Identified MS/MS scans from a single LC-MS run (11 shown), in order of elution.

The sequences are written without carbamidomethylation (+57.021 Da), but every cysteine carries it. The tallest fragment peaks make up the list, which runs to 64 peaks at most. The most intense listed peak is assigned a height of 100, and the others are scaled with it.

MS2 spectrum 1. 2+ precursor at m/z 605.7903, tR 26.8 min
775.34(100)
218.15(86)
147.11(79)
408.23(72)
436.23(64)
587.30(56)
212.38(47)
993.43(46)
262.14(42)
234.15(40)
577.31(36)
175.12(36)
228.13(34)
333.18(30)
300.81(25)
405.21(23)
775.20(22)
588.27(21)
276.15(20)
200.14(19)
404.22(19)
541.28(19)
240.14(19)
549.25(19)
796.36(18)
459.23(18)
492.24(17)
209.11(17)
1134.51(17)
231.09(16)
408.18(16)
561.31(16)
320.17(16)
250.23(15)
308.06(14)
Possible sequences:
- GGLAHPESEDAK, probability 99%
PTMs: none
Monoisotopic mass: 1209.5626 Da
Error: +2.9 ppm
Bonds covered: 4 of 11
Peaks accounted for: y1 at 147.11; a3 at 200.14; int. AH at 209.11; y2 at 218.15; b3 at 228.13; b5 at 436.23; y7 at 775.34; b10 at 993.43

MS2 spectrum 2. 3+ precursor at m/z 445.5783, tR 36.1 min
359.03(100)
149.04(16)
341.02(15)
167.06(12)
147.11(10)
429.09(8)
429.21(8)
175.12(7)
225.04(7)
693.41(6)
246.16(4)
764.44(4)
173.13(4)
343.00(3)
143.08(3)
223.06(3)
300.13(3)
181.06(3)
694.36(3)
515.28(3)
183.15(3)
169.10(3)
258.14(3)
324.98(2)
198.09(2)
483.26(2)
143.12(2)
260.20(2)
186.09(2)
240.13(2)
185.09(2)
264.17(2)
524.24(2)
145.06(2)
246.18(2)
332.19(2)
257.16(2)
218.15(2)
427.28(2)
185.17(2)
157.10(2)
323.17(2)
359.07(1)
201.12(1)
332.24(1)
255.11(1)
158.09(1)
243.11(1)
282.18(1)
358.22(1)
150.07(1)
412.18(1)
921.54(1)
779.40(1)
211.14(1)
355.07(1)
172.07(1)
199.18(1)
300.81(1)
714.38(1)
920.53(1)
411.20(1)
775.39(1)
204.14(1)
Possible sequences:
- AASGQGVAPLHAQK, probability 90%
PTMs: none
Monoisotopic mass: 1333.7102 Da
Error: +2.1 ppm
Bonds covered: 6 of 13
Peaks accounted for: b2 at 143.08; y1 at 147.11; y2-18 at 257.16; y2-17 at 258.14; y4 at 483.26; y6 at 693.41; y7 at 764.44; y9 at 920.53

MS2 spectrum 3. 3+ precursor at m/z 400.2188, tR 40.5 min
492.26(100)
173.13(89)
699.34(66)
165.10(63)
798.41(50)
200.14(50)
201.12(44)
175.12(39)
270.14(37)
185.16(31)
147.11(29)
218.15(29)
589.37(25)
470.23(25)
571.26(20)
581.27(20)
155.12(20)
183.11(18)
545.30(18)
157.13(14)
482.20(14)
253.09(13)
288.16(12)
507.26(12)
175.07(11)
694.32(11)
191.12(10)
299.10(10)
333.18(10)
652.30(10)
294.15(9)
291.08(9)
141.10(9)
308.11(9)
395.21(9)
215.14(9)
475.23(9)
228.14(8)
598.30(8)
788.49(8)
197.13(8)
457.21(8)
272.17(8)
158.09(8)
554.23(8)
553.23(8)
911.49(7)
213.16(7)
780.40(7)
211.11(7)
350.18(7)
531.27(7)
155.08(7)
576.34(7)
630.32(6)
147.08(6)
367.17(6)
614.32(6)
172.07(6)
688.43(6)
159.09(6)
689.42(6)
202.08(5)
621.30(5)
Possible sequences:
- LSSLVTQHDAK, probability 99%
PTMs: none
Monoisotopic mass: 1197.6354 Da
Error: -0.6 ppm
Bonds covered: 9 of 10
From protein: Tyrosine--tRNA ligase, cytoplasmic (Yars1, Q4KM49)
Peaks accounted for: y1 at 147.11; a2 at 173.13; b2-18 at 183.11; y2-18 at 200.14; b2 at 201.12; y2 at 218.15; b3-18 at 270.14; b3 at 288.16; y3 at 333.18; y6^2+ at 350.18; int. TQH at 367.17; y4 at 470.23; int. TQHD at 482.20; y5-17 at 581.27; y5 at 598.30; y6 at 699.34; y7-18 at 780.40; y7 at 798.41; y8 at 911.49

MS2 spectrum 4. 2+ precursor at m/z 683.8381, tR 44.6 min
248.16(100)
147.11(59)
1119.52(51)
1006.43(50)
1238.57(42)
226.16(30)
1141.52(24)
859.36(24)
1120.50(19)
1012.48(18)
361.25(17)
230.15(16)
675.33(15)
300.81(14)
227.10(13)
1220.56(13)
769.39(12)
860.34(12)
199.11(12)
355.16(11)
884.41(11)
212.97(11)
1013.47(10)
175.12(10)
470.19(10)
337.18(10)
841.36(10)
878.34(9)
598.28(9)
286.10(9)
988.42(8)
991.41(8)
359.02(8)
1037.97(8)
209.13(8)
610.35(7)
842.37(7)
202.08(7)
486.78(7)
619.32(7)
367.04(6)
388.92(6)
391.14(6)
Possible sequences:
- KPEQDCTFITK, probability 99%
PTMs: only the fixed ones
Monoisotopic mass: 1365.6599 Da
Error: +1.3 ppm
Bonds covered: 9 of 10
From protein: Dipeptidyl peptidase 4 (Dpp4, A0ABK0LYN6)
Peaks accounted for: y1 at 147.11; int. PE-28 at 199.11; b2-17 at 209.13; b2 at 226.16; int. PE at 227.10; y2-18 at 230.15; y2 at 248.16; b3-18 at 337.18; int. PEQ at 355.16; y3 at 361.25; int. PEQD at 470.19; b5 at 598.28; precursor-17^2+ at 675.33; y6 at 769.39; b7-18 at 841.36; b7 at 859.36; y7 at 884.41; b8-18 at 988.42; b8 at 1006.43; y8 at 1012.48; b9 at 1119.52; y9 at 1141.52; b10 at 1220.56; y10 at 1238.57

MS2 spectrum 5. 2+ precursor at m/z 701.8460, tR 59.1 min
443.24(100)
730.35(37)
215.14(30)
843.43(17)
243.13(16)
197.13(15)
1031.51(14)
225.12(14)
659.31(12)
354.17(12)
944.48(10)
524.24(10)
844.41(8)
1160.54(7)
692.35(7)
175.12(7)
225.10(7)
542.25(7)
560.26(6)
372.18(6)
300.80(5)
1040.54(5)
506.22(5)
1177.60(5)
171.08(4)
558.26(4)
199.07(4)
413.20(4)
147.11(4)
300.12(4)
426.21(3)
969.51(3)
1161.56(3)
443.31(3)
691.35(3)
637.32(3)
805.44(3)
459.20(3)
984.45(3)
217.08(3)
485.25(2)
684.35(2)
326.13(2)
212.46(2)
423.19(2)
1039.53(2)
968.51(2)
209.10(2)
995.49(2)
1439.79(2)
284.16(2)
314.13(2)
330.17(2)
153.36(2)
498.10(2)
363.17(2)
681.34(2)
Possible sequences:
- ELESTIATDPGNR, probability 99%
PTMs: none
Monoisotopic mass: 1401.6736 Da
Error: +2.7 ppm
Bonds covered: 10 of 12
Peaks accounted for: y1 at 175.12; int. ES-18 at 199.07; a2 at 215.14; int. ES at 217.08; b2-18 at 225.12; b2 at 243.13; int. TDP at 314.13; int. LES at 330.17; b3-18 at 354.17; b3 at 372.18; y4-17 at 426.21; y4 at 443.24; b4 at 459.20; b5-18 at 542.25; y5 at 558.26; b5 at 560.26; y12^2+ at 637.32; y6 at 659.31; y7 at 730.35; y8 at 843.43; y9 at 944.48; y10 at 1031.51; y11 at 1160.54

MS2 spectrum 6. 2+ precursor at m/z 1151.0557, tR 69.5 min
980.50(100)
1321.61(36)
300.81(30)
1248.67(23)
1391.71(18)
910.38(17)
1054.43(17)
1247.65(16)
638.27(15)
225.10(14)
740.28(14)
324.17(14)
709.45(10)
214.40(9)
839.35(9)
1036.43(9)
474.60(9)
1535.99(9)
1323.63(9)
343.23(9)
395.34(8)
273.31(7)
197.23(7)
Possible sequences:
- SHVEDGDVAGSPAVPPAEQDPVK, probability 90%
PTMs: none
Monoisotopic mass: 2300.0921 Da
Error: +2.1 ppm
Bonds covered: 8 of 22
From protein: Ribosome-binding protein 1 (Rrbp1, F1M853)
Peaks accounted for: b2 at 225.10; b3 at 324.17; y3 at 343.23; int. PPAEQD at 638.27; b7 at 740.28; b8 at 839.35; b9 at 910.38; y9 at 980.50; b11-18 at 1036.43; b11 at 1054.43; y12 at 1247.65; y12 M+1 at 1248.67; b14 at 1321.61; y14 at 1391.71

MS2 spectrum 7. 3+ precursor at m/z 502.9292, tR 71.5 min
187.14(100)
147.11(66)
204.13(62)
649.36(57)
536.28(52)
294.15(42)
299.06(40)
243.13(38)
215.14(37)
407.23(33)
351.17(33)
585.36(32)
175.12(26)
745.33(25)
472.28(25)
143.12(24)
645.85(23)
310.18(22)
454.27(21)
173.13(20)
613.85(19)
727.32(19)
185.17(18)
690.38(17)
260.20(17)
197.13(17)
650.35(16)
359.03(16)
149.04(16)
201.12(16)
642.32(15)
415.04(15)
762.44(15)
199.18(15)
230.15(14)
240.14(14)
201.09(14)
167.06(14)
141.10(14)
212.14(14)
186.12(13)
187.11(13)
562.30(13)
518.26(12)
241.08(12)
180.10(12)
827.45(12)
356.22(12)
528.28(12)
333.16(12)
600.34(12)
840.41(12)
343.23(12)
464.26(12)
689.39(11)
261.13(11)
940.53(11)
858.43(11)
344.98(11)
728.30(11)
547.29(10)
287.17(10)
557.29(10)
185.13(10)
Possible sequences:
- QKTEEELLEIM(+15.99)K, probability 99%
PTMs: oxidation on M11
Monoisotopic mass: 1505.7647 Da
Error: +0.7 ppm
Bonds covered: 6 of 11
From protein: Liver carboxylesterase 1F (Ces1f, Q64573)
Peaks accounted for: y1 at 147.11; y2-64 at 230.15; b2-17 at 240.14; y2 at 294.15; y3-64 at 343.23; int. ELL at 356.22; y3 at 407.23; y4-64 at 472.28; y4-18 at 518.26; y4 at 536.28; y5-64 at 585.36; y5 at 649.36; b6-18 at 727.32; b6-17 at 728.30; b6 at 745.33; y6 at 762.44; b7-18 at 840.41; b7 at 858.43

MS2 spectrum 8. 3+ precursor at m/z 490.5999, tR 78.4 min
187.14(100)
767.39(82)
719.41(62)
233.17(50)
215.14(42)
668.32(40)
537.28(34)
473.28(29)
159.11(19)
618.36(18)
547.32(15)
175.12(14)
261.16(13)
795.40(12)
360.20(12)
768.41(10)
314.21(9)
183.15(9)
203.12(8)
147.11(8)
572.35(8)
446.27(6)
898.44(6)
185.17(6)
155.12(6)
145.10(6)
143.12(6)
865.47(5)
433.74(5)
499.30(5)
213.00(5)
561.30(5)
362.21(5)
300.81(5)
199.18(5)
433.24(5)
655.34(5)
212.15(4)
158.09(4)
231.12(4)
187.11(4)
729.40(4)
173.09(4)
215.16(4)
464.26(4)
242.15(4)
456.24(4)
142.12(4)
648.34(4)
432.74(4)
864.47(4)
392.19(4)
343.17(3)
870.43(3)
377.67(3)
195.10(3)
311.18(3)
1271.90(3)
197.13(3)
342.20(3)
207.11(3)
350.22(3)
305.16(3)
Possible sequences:
- LVHNFTDAVIQGR, probability 90%
PTMs: none
Monoisotopic mass: 1468.7787 Da
Error: -0.5 ppm
Bonds covered: 6 of 12
From protein: Cytochrome P450 4F4 (Cyp4f4, P51869)
Peaks accounted for: y1-17 at 158.09; y1 at 175.12; a2 at 185.17; y3-17 at 343.17; b3 at 350.22; y3 at 360.20; b4 at 464.26; y4 at 473.28; y5 at 572.35; b12^2+ at 648.34; b8 at 898.44
Further peaks fit a co-eluting peptide: FLTATSLAR (2+), giving b2 at 261.16; b3 at 362.21; y4 at 446.27; y5 at 547.32; y6 at 618.36; y7 at 719.41

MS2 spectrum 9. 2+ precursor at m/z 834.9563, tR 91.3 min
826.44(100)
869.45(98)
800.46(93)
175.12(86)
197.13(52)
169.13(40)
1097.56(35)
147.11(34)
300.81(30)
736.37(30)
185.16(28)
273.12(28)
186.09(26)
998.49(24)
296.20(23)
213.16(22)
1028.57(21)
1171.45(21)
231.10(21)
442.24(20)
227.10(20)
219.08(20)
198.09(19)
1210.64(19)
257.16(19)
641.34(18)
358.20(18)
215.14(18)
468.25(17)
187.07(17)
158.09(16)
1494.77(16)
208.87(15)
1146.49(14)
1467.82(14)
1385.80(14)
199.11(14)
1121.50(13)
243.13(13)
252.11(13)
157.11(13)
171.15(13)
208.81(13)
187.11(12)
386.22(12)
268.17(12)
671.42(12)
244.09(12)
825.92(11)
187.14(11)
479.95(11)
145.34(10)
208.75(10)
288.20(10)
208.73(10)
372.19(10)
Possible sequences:
- RVQQEIDEVIGQVR, probability 90%
PTMs: none
Monoisotopic mass: 1667.8955 Da
Error: +1.5 ppm
Bonds covered: 6 of 13
Peaks accounted for: y1-18 at 157.11; y1-17 at 158.09; y1 at 175.12; int. VI-28 at 185.16; int. GQ at 186.09; int. VI at 213.16; int. EI-28 at 215.14; int. EI at 243.13; y2-17 at 257.16; y4-17 at 442.24; b5 at 641.34; y6 at 671.42; y7 at 800.46; precursor-17^2+ at 826.44; b7 at 869.45; b8 at 998.49; y9 at 1028.57; b9 at 1097.56; b10 at 1210.64; b13 at 1494.77

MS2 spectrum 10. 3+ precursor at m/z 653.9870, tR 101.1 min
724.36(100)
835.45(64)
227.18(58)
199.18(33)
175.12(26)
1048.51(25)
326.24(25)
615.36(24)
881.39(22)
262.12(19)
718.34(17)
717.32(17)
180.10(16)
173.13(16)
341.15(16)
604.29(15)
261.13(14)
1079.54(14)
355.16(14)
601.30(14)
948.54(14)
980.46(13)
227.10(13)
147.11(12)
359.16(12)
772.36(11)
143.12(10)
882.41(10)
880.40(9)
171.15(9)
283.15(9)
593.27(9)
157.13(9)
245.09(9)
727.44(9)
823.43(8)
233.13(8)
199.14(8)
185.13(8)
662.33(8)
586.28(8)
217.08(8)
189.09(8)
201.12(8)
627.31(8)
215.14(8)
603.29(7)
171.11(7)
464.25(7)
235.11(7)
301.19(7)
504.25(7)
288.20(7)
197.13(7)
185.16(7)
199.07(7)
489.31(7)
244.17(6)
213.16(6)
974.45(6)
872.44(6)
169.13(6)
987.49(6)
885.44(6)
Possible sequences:
- FNVSATPEQYVPYSTTR, probability 90%
PTMs: none
Monoisotopic mass: 1958.9374 Da
Error: +0.9 ppm
Bonds covered: 7 of 16
Peaks accounted for: y1 at 175.12; b2-17 at 245.09; b2 at 262.12; int. PEQ at 355.16; y4 at 464.25; y5 at 627.31; y6 at 724.36; y7 at 823.43; b9 at 974.45

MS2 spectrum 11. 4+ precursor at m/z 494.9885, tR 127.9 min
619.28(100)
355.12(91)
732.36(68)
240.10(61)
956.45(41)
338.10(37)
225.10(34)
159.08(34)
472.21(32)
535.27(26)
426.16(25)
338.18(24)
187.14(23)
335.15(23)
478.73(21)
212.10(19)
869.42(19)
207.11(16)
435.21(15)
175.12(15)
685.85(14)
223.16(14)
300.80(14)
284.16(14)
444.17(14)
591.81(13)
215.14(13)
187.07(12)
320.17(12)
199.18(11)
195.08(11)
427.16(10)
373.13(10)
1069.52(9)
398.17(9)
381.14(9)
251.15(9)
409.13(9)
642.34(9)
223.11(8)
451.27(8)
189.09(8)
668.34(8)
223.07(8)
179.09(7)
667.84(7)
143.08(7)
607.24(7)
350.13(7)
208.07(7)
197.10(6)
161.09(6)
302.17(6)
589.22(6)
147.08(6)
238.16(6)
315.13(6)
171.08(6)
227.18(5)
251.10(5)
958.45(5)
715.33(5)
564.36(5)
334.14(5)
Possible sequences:
- EQDAYSTLLSHIFHCR, probability 99%
PTMs: only the fixed ones
Monoisotopic mass: 1975.9210 Da
Error: +1.9 ppm
Bonds covered: 13 of 15
From protein: GDH/6PGL endoplasmic bifunctional protein (H6pd, A6IUC4)
Peaks accounted for: int. DA-28 at 159.08; int. ST-28 at 161.09; int. ST-18 at 171.08; y1 at 175.12; int. DA at 187.07; int. TL-28 at 187.14; int. ST at 189.09; int. SH-28 at 197.10; int. LL-28 at 199.18; int. TL at 215.14; int. YS-28 at 223.11; int. HI-28 at 223.16; int. SH at 225.10; int. LL at 227.18; b2-18 at 240.10; int. YS at 251.10; int. HI at 251.15; int. QDA at 315.13; int. LSH-18 at 320.17; y2 at 335.15; int. LSH at 338.18; int. DAY at 350.13; b3-18 at 355.12; b3 at 373.13; b4-18 at 426.16; y6^2+ at 435.21; b4 at 444.17; int. LLSH at 451.27; y3 at 472.21; y7^2+ at 478.73; y8^2+ at 535.27; b5-18 at 589.22; y9^2+ at 591.81; b5 at 607.24; y4 at 619.28; y10^2+ at 642.34; y11^2+ at 685.85; y5-17 at 715.33; y5 at 732.36; y6 at 869.42; y7 at 956.45

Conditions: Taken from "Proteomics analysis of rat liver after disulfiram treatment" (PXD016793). The material is from Rattus norvegicus. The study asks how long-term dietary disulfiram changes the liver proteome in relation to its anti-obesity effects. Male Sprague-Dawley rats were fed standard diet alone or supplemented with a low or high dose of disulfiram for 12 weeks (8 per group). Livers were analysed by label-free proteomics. The sample: strain: Sprague-Dawley; material: liver; treatment: none (standard diet alone); dose: 0 mg/kg body weight; medium: standard diet; time: 12 weeks. Digestion was done with trypsin. Fragmentation was carried out by HCD, with Q Exactive as the instrument.